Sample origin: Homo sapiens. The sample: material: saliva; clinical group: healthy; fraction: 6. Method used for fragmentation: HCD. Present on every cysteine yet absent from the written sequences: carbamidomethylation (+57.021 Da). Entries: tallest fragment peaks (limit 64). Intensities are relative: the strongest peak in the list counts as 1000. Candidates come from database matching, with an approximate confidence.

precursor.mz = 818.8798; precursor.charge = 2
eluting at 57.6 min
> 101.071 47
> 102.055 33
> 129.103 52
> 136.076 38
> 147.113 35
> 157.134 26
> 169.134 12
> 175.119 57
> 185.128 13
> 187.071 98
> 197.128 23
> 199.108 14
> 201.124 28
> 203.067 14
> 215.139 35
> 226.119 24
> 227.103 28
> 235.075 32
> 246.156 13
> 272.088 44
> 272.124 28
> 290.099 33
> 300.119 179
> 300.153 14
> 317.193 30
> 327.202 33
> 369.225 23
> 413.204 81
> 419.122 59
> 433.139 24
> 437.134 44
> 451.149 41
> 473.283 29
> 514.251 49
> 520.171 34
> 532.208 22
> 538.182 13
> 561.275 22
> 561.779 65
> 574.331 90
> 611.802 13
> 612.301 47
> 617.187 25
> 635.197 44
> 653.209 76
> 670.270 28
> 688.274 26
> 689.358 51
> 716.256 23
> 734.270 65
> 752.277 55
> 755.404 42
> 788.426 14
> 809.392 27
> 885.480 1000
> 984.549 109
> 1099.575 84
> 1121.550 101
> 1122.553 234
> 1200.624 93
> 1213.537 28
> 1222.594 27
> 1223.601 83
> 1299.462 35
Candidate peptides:
#1 SDSM[Oxidation]TDVPVDTGVAAR - near certain, 99%
Elemental formula: C65H109N19O28S
Cleavages seen: 13 of 15
Protein: Tumor protein D54 (TPD52L2, O43399)
Residues: 19-34
Protein's organism: Homo sapiens
Neutral mass: 1635.745 Da
Annotation: 169.134 int VP-CO, 175.119 y1, 197.128 int VP, 203.067 b2, 235.075 int SM[Oxidation], 246.156 y2, 272.088 b3-H2O, 290.099 b3, 317.193 y3, 413.204 int TDVP, 419.122 b4-H2O, 437.134 b4, 451.149 int DSM[Oxidation]T, 473.283 y5, 520.171 b5-H2O, 538.182 b5, 574.331 y6, 635.197 b6-H2O, 653.209 b6, 688.274 b7-CH4SO, 689.358 y7, 734.270 b7-H2O, 752.277 b7, 788.426 y8, 885.480 y9, 984.549 y10, 1099.575 y11, 1200.624 y12